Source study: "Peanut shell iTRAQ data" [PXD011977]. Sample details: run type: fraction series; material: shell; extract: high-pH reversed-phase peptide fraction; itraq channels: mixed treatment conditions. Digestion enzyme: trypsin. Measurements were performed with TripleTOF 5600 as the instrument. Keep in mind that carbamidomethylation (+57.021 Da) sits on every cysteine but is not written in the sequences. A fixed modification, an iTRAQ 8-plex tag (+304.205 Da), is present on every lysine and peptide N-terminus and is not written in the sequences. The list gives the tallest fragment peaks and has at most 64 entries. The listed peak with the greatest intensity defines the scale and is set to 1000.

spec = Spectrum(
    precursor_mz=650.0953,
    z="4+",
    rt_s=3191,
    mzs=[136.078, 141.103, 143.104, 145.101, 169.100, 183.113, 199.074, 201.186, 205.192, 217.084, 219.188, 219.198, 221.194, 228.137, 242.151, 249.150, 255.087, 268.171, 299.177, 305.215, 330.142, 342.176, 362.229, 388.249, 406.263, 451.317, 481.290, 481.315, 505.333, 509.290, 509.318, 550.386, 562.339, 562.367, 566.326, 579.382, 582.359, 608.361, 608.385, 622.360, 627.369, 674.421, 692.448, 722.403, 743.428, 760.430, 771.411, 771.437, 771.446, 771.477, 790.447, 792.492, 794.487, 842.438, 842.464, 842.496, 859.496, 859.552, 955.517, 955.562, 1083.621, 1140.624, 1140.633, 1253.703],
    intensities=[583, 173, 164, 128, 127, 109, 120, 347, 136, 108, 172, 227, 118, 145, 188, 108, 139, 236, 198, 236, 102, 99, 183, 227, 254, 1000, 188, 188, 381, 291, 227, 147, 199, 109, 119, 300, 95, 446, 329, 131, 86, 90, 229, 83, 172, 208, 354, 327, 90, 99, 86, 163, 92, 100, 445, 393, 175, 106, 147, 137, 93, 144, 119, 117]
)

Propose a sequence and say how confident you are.
GFVYALQGIYDSESALQK (very high)

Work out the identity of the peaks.
451.317 -> y1; 579.382 -> y2; 692.448 -> y3; 362.229 -> b1; 608.361 -> b3; 771.437 -> b4; 842.464 -> b5; 955.562 -> b6; 1083.621 -> b7; 1140.633 -> b8; 1253.703 -> b9; 562.339 -> y2-NH3; 481.290 -> y6-H2O 2+; 481.315 -> a2; 136.078 -> Y immonium

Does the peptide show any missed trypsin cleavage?
No.